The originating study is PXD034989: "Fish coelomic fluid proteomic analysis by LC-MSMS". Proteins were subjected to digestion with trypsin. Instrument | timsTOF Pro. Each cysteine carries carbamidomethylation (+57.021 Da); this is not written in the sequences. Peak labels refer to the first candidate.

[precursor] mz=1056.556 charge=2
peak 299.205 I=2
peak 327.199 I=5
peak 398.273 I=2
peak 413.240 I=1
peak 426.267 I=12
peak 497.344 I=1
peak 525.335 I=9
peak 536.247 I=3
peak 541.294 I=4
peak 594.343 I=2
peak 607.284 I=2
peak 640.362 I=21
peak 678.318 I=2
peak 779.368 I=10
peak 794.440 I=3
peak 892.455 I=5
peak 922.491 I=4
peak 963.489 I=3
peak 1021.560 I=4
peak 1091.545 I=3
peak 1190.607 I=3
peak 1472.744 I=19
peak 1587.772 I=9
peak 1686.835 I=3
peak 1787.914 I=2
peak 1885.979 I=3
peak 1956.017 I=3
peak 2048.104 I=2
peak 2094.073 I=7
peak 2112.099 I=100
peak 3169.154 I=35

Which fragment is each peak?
[(536.247, "y5"), (607.284, "y6 +A"), (678.318, "y7 +A"), (779.368, "y8 +T"), (892.455, "y9 +I"), (963.489, "y10 +A"), (1091.545, "y11 +Q"), (1190.607, "y12 +V"), (1472.744, "y15 +PGQ"), (1587.772, "y16 +D"), (1686.835, "y17 +V"), (1956.017, "y20 +AVV"), (327.199, "b4"), (426.267, "b5 +V"), (525.335, "b6 +V"), (640.362, "b7 +D"), (794.440, "b9 +PG"), (922.491, "b10 +Q"), (1021.560, "b11 +V"), (299.205, "a4"), (398.273, "a5"), (497.344, "a6"), (2112.099, "parent"), (413.240, "internal VVVD")]

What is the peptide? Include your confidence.
GVAVVVDPGQVQAITAANGM[Oxidation]AK
Certainty: very high, 99%

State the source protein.
Uncharacterized protein (A0A8C9XGN0, Sander lucioperca), residues 389 to 410 (shared; other genes: 8).

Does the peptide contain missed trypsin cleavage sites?
No.

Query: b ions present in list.
b4, b5, b6, b7, b9, b10 and b11.